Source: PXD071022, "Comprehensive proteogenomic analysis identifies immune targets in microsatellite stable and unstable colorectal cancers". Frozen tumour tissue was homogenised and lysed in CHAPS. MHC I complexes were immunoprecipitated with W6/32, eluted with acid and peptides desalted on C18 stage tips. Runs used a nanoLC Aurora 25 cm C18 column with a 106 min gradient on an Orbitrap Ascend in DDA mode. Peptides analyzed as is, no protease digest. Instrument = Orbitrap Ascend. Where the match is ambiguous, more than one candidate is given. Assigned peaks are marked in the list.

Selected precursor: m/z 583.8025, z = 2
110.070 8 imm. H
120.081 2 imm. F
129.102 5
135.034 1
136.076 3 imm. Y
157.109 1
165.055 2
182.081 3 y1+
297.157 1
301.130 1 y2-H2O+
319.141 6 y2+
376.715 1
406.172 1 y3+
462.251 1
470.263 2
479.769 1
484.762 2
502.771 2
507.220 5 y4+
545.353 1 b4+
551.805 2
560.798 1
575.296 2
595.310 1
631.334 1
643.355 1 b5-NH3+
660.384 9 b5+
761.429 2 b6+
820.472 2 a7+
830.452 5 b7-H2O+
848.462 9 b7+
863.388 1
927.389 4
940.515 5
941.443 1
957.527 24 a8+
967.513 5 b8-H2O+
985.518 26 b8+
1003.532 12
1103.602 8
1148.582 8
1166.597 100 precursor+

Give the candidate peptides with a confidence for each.
RKFLDTSHY (secure)